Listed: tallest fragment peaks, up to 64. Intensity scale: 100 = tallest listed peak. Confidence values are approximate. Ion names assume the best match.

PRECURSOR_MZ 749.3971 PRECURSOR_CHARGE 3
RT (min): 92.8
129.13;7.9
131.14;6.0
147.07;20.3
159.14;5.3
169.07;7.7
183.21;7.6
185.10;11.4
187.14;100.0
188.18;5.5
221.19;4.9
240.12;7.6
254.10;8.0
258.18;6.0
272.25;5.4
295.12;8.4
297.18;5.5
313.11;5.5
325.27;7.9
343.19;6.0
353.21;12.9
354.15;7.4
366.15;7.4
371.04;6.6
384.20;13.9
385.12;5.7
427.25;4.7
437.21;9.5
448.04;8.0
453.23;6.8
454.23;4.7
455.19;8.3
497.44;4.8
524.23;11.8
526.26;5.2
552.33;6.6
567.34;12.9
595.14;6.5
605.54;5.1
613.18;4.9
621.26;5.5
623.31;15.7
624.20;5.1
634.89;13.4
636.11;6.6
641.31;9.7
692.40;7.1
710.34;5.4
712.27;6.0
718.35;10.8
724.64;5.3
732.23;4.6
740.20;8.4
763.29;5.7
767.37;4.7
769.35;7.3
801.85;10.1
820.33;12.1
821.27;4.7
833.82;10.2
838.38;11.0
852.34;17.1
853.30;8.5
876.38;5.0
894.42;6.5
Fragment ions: y2 at 187.14; y3 at 258.18; y8 at 641.31; y9 at 712.27; b2 at 185.10; b3 at 272.25; b11 at 894.42; y2-H2O at 169.07; y3-H2O at 240.12; y5-H2O at 384.20; y6-H2O at 455.19; y7-H2O at 526.26; y8-H2O at 623.31; b3-H2O at 254.10; b4-H2O at 353.21; b14-H2O²⁺ at 567.34; b21²⁺ or y11-H2O at 852.34; y8-H2O isotope at 624.20
Call: LASVPAGGAVAVSAAPGSAAPAAGSAPA
Estimated confidence: 0.90
Could also be: n/a
Molecular formula: C97H160N28O33 | Calculated monoisotopic mass: 2245.1703 Da | Matched intensity: 43% | Precursor neutral mass: 2245.169 Da | Order not fixed by the main ion series: L1-A2, V4-A11, V12-A19, P21-S25, P27-A28

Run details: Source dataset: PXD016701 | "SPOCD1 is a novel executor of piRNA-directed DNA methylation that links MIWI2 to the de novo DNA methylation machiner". Sample species: Mus musculus. The sample: material: foetal testis; time: embryonic day 16.5; genotype: wild type; treatment: benzonase; extract: anti-HA immunoprecipitation. Protein digestion was performed with trypsin. Instrument: Orbitrap Fusion Lumos, HCD. Low-resolution MS/MS; allow 0.5 m/z on fragment masses.